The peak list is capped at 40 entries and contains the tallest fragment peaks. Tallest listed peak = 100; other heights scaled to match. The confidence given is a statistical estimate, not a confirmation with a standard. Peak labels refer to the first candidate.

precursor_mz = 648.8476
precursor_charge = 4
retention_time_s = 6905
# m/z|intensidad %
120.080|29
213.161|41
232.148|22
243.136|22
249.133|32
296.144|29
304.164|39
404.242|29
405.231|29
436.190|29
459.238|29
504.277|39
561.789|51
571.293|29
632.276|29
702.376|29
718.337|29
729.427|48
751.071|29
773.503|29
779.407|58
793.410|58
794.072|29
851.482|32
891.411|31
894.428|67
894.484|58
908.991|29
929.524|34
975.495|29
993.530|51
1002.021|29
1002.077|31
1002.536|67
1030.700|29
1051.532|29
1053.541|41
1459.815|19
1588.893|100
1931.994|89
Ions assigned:
y13: 1459.815
y14: 1588.893
y15^2: 851.482
y16^2: 908.991
y17: 1931.994
y18^2: 1002.021
y20^3: 751.071
y21^3: 794.072
b2: 213.161
b8: 891.411
y18-NH3^2: 993.530
immonium F: 120.080
Best candidate: VLEFTADDLETEEAKKEVTALLK
Conf.: fairly confident, 90%
Also possible: -
Modifications: none; Formula: C115H190N26O41; Calculated mass: 2591.3582 Da; Mass error: +1.2 ppm; Bond coverage: 8 of 22; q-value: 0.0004; Protein: Regulator of microtubule dynamics protein 1 (D915_003765, A0A4E0RUK6); Location: 172-194; Organism: Fasciola hepatica; Neutral mass: 2591.361 Da; Order taken from the database: V1-L2, F4-T5, T11-K23

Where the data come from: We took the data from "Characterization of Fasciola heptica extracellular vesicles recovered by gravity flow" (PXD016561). Organism: Fasciola hepatica. Conditions of this sample: material: extracellular vesicles from excretory-secretory products; time: adult stage, 5 h culture; extract: gravity flow dialysis isolation. Proteolytic enzyme: trypsin.